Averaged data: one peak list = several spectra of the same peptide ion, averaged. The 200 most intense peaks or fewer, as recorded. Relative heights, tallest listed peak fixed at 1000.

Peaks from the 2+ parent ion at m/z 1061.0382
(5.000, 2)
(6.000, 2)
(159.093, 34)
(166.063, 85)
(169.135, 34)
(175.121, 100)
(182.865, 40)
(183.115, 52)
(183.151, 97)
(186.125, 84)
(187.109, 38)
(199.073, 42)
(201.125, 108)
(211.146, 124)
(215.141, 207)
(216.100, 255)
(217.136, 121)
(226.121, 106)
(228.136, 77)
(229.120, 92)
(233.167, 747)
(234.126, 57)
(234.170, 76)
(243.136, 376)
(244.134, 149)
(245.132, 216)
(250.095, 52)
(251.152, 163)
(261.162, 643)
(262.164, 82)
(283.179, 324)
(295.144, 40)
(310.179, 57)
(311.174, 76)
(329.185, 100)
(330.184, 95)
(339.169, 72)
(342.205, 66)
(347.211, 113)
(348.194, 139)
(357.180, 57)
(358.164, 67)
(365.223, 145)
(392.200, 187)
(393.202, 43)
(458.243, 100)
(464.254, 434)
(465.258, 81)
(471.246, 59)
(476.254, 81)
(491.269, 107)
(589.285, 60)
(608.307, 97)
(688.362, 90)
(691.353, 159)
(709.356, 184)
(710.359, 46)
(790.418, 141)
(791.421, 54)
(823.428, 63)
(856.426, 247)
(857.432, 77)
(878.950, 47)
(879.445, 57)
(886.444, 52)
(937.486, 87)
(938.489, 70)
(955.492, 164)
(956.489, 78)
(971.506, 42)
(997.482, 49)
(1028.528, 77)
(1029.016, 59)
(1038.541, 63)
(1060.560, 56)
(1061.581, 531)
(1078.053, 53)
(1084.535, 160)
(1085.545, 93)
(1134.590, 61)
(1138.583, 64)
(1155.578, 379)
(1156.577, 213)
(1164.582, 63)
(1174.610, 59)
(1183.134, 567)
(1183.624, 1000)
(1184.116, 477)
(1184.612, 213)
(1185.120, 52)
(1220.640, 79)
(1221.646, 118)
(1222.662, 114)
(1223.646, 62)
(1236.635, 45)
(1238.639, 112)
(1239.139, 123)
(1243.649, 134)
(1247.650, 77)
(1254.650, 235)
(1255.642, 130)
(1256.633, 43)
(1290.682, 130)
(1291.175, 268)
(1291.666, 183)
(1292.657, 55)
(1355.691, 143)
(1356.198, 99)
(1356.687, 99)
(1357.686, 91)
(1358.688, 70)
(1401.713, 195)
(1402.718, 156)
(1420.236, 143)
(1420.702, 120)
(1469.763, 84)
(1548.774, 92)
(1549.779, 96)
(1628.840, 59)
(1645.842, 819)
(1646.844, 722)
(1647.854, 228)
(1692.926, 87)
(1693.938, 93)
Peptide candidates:
- FLSQPFFVAEVFTGSPGKY, probability 99%
PTMs: none; Monoisotopic mass: 2120.0619 Da; Explained intensity: 52%; Bonds covered: 14 of 18; Order not fixed by the main ion series: F1-L2, G14-S15, P16-G17, K18-Y19
Marked peaks: internal LS-H2O = 183.115, internal GK = 186.125, internal LS = 201.125, internal SQ = 216.100, internal PF-CO = 217.136, internal QP = 226.121, internal EV = 229.120, a2 = 233.167, a2 M+1 = 234.170, internal PF = 245.132, b2 = 261.162, b2 M+1 = 262.164, internal PGK = 283.179, internal FF = 295.144, y2 = 310.179, internal LSQ-H2O = 311.174, internal LSQ = 329.185, b3-H2O = 330.184, b3 = 348.194, internal PFF = 392.200, internal PFF M+1 = 393.202, b4-H2O = 458.243, y4 = 464.254, internal FFVA = 465.258, b4 = 476.254, internal PFFV = 491.269, y6 = 608.307, y7-H2O = 691.353, y7 = 709.356, y7 M+1 = 710.359, y15²⁺ = 823.428, y8 = 856.426, y8 M+1 = 857.432, y16-NH3²⁺ = 878.950, y16-NH3²⁺ M+1 = 879.445, y9-H2O = 937.486, y9-H2O M+1 = 938.489, y9 = 955.492, y9 M+1 = 956.489, y10 = 1084.535, y10 M+1 = 1085.545, y11 = 1155.578, y11 M+1 = 1156.577, y12-H2O = 1236.635, b11-H2O = 1247.650, y12 = 1254.650, y12 M+1 = 1255.642, y12 M+2 = 1256.633, y13 = 1401.713, y13 M+1 = 1402.718, y14 = 1548.774, y14 M+1 = 1549.779, y15 = 1645.842, y15 M+1 = 1646.844, y15 M+2 = 1647.854

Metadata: Species: Escherichia coli. Peptide fragmentation: HCD.